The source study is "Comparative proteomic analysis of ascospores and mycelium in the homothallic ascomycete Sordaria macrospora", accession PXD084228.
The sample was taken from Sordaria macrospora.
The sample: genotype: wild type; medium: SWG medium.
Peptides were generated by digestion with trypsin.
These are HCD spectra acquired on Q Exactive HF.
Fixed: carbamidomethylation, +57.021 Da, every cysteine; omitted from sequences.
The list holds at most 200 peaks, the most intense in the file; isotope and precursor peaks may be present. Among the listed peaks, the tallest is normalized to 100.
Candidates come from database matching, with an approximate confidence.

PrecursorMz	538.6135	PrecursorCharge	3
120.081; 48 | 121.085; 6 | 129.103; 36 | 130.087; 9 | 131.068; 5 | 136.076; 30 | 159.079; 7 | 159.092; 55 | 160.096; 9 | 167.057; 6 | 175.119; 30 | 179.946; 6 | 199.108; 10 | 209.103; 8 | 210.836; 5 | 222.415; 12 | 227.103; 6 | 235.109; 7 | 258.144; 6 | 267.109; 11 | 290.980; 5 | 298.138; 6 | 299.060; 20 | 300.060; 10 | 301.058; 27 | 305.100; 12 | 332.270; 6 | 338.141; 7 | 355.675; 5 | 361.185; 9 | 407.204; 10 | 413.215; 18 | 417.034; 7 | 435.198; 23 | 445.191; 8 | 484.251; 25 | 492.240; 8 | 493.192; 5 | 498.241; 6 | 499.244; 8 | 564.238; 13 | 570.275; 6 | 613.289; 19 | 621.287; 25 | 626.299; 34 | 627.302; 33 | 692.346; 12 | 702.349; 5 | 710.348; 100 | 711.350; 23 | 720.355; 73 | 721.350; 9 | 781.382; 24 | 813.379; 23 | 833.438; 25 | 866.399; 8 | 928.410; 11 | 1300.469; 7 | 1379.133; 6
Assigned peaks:
mz,ion
413.215,y3 +HEK
484.251,y4 +A
613.289,y5 +E
710.348,y6 +P
355.675,y6²⁺
781.382,y7 +A
492.240,b4
621.287,b5 +E
720.355,b6 +V
833.438,b7 +L
129.103,y1-H2O
130.087,y1-NH3
258.144,y2-H2O
702.349,b6-H2O
199.108,internal PE-CO
209.103,internal AH
227.103,internal PE
267.109,internal HE
298.138,internal APE
435.198,internal PEAH
445.191,internal TDEV
493.192,internal FTDE
564.238,internal PEAHE
120.081,immonium F
121.085,immonium F iso1
711.350,y6 iso1
First choice: KFTDEVLAPEAHEK (very strong, 99%)
Molecular formula: C72H112N18O24 | Intensity explained: 55% | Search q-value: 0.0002 | From protein: Cytochrome b5 heme-binding domain-containing protein (SMACR_05553, A0A8S9A050) | Protein positions: 131-144 | Protein's organism: Sordaria macrospora